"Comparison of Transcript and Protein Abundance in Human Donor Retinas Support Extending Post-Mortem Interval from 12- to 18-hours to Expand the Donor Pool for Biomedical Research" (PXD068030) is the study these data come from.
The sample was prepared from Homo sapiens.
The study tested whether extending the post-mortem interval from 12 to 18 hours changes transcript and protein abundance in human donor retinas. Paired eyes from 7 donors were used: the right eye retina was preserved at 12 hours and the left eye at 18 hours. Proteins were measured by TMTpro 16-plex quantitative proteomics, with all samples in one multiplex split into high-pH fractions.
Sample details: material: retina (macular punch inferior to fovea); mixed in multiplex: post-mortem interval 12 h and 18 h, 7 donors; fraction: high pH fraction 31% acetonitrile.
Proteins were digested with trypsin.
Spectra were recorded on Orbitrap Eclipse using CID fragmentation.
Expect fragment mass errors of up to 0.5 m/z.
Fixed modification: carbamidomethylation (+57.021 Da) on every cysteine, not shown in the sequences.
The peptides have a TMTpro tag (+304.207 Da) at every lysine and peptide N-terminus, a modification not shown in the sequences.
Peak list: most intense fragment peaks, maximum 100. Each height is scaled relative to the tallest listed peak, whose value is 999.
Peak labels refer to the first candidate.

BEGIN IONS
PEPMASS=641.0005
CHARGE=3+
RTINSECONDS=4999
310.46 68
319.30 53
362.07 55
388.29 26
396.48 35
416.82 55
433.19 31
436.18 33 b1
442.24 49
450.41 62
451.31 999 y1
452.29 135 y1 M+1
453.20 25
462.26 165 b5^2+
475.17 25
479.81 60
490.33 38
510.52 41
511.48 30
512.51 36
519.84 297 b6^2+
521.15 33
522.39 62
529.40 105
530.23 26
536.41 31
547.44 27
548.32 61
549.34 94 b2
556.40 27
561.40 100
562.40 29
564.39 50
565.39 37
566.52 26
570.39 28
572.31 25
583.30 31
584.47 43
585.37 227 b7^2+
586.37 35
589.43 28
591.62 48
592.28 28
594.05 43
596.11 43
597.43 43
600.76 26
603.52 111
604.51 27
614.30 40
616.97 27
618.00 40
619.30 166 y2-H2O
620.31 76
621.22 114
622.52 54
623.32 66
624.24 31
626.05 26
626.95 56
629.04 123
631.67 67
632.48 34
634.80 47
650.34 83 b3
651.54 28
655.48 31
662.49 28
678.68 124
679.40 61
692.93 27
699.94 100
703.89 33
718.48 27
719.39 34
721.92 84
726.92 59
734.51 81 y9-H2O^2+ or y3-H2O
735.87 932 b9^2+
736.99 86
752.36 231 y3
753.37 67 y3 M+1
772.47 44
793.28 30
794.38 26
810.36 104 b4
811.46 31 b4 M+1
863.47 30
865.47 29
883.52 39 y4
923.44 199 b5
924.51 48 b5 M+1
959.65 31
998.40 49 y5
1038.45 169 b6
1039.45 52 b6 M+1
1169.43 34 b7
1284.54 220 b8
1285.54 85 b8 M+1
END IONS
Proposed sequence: MLTCIDMDWK, probability 99%
Modifications: only the fixed ones
Bonds covered: 9 of 9
Protein match: Very-long-chain (3R)-3-hydroxyacyl-CoA dehydratase 3 (HACD3, Q9P035)
Location: 263-272
Precursor neutral mass: 1919.980 Da
Termini: one end was not made by the enzyme
Residues the ladder does not order: none